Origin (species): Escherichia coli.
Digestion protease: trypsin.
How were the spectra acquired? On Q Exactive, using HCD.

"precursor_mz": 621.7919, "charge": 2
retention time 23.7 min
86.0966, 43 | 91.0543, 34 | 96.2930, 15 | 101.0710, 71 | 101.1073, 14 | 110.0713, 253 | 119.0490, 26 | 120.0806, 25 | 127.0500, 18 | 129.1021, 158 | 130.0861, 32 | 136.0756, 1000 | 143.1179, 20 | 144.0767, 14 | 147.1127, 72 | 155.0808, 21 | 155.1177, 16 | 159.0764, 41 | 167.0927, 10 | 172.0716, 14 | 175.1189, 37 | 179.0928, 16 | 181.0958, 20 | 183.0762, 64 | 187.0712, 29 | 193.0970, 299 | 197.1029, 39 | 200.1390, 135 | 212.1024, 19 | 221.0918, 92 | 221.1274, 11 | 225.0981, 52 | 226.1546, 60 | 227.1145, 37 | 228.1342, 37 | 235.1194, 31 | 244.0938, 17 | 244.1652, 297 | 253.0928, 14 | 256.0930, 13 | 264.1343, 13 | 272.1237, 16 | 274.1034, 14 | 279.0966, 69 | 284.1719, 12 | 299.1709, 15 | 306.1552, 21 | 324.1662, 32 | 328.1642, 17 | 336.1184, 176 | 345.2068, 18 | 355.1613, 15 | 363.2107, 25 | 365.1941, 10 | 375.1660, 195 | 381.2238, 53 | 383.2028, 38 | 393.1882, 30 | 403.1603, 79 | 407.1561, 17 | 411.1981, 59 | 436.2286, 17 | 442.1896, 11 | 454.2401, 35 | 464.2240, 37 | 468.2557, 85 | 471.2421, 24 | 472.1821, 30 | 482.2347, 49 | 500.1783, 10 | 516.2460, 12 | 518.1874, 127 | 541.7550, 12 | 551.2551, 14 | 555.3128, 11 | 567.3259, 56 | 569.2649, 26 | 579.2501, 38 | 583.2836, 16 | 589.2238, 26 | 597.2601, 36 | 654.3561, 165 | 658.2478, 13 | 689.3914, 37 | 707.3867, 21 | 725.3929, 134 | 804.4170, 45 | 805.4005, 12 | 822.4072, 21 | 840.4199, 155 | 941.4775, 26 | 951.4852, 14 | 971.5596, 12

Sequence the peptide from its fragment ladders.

For the precursor at m/z 621.7919 in charge state 2+, the neutral mass is 1241.569 Da.

y ladder (C-terminus first), start = water + proton (19.018):
y1 147.1127: +128.0949 = K
y2 244.1652: +97.0525 = P
y3 381.2238: +137.0586 = H
y4 468.2557: +87.0319 = S
y5 567.3259: +99.0702 = V
y6 654.3561: +87.0302 = S
y7 725.3929: +71.0368 = A
y8 840.4199: +115.0270 = D
Remainder from the last y ion to MH+: 402.16 = a gap that this step does not resolve

The b series is read from the N-terminus and starts from a proton (1.007):
b? 183.0762: +182.0689 = a gap that this step does not resolve
b? 403.1603: +220.0841 = a gap consistent with G + Y
b? 518.1874: +115.0271 = D
b? 589.2238: +71.0364 = A

These steps get as far as [gap 182.0689][gap 220.0841]DASVSHPK, leaving the gaps open.

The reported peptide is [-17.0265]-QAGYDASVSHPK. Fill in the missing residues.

182.0689: [-17.0265]-QA, 182.069 by calculation
220.0841: GY, 220.085 by calculation
Whole peptide: calculated 1241.568 Da, measured 1241.569.

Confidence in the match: 99%
Peak annotations: Imm-Q 101.0710, Imm-K 101.1073, Imm-H 110.0713, y1-H2O 129.1021, y1-NH3 130.0861, Imm-Y 136.0756, y1 147.1127, a2 155.0808, internal AS 159.0764, b2 183.0762, internal DA 187.0712, internal GY-CO 193.0970, internal SH-CO 197.1029, a3 212.1024, internal GY 221.0918, internal SH 225.0981, y2-H2O 226.1546, internal HP 235.1194, y2 244.1652, internal DAS-H2O 256.0930, internal DAS 274.1034, internal YD 279.0966, internal VSH-H2O 306.1552, internal VSH 324.1662, internal GYD 336.1184, y3-H2O 363.2107, a4 375.1660, y3 381.2238, b4 403.1603, internal AGYD 407.1561, internal SVSH 411.1981, y4 468.2557, b5-H2O 500.1783, b5 518.1874, y5 567.3259, b6 589.2238, y6 654.3561, b7-H2O 658.2478, y7-H2O 707.3867, y7 725.3929, y8-H2O 822.4072, y8 840.4199